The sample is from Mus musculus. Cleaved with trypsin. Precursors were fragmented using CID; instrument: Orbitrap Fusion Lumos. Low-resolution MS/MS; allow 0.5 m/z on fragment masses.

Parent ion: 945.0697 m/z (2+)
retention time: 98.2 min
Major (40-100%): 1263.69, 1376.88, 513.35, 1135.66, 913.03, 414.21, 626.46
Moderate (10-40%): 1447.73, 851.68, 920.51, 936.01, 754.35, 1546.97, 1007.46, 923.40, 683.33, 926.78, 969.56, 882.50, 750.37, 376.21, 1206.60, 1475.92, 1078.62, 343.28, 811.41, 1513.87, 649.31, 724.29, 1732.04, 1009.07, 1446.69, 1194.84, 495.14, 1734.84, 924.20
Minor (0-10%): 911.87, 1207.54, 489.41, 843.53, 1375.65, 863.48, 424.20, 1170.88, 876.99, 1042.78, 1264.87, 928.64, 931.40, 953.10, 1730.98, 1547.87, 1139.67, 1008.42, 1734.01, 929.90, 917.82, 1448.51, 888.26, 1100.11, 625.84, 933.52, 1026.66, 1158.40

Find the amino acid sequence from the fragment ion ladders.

The precursor ion at m/z 945.0697 carries charge 2+, so its neutral mass is 1888.125 Da.

y-ion ladder, read starting at the C-terminus, from H2O plus a proton (19.018):
y1 376.21: +357.19 = K(+229.16)
y2 489.41: +113.20 = L/I
y3 649.31: +159.90 = C(+57.02)
y4 750.37: +101.06 = T
y5 863.48: +113.11 = L/I
y6 920.51: +57.03 = G
y7 1007.46: +86.95 = S
y8 1078.62: +71.16 = A
y9 1135.66: +57.04 = G
y10 1206.60: +70.94 = A
y11 1263.69: +57.09 = G
y12 1376.88: +113.19 = L/I
y13 1475.92: +99.04 = V
y14 1546.97: +71.05 = A
From the end of the y ladder to the whole peptide (MH+): 342.16 = L/I with the terminal +229.16

Beginning at a proton (1.007), read the b ions from the N-terminus:
b1 343.28: +342.27 = L/I with the terminal +229.16
b2 414.21: +70.93 = A
b3 513.35: +99.14 = V
b4 626.46: +113.11 = L/I
b5 683.33: +56.87 = G
b6 754.35: +71.02 = A
b7 811.41: +57.06 = G
b8 882.50: +71.09 = A
b9 969.56: +87.06 = S
b10 1026.66: +57.10 = G
b11 1139.67: +113.01 = L/I
b? 1513.87: +374.20 = a gap, not read here
What is left from the last b ion to MH+ less water: 357.25 = K(+229.16)

The match is [TMT6plex]-IAVIGAGASGLTC[Carbamidomethyl]IK[TMT6plex] (calculated mass 1888.122 Da). These steps cannot tell L from I.

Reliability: 99%
Assigned peaks: 343.28 (b1); 376.21 (y1); 414.21 (b2); 489.41 (y2); 513.35 (b3); 626.46 (b4); 649.31 (y3); 683.33 (b5); 750.37 (y4); 754.35 (b6); 811.41 (b7); 863.48 (y5); 882.50 (b8); 920.51 (y6); 936.01 (parent-H2O 2+); 969.56 (b9); 1007.46 (y7); 1008.42 (y7 13C); 1026.66 (b10); 1078.62 (y8); 1135.66 (y9); 1139.67 (b11); 1206.60 (y10); 1207.54 (y10 13C); 1263.69 (y11); 1264.87 (y11 13C); 1376.88 (y12); 1475.92 (y13); 1513.87 (b14); 1546.97 (y14); 1547.87 (y14 13C)